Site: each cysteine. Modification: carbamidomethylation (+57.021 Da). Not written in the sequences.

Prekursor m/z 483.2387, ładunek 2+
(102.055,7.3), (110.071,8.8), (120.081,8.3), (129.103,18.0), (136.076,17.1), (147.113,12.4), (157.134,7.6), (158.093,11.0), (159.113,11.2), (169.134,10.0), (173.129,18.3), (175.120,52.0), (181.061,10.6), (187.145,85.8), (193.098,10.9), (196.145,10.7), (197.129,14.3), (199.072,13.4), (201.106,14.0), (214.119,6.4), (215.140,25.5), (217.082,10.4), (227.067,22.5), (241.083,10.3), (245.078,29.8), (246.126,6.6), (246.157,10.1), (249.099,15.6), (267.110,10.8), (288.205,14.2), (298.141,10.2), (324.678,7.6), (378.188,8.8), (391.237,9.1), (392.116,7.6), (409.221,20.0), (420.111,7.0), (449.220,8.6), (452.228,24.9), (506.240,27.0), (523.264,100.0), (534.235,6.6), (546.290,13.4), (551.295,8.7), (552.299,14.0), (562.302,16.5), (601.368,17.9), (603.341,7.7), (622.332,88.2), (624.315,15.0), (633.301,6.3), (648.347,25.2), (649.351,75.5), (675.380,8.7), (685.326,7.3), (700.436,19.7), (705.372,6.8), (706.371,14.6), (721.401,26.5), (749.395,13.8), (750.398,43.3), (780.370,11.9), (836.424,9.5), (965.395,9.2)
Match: EDVVNYAR (prob. 99%)
Modifications: none; Formula: C41H64N12O15; Theoretical neutral mass: 964.4614 Da; Cleavages seen: 7 of 7; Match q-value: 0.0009; Species: Mus musculus; Measured neutral mass: 964.463 Da
Interpreted peaks:
ion	m/z
a1	102.055
immonium Y	136.076
y1-NH3	158.093
y1	175.120
a2	217.082
b2-H2O	227.067
b2	245.078
y2	246.157
y3	409.221
y4-NH3	506.240
y4	523.264
y5	622.332
y6	721.401
y7	836.424

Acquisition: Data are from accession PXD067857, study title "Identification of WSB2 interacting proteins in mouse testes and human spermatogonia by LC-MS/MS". Organisms in this study: Homo sapiens and Mus musculus. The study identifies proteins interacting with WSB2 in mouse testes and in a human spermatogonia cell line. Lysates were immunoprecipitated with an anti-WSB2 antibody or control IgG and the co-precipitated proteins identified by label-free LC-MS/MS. The protease here was trypsin. Mass spectrometer: Orbitrap Fusion Lumos. These are deconvoluted peaks, so an ion of higher charge, the precursor included, can appear at its 1+ m/z.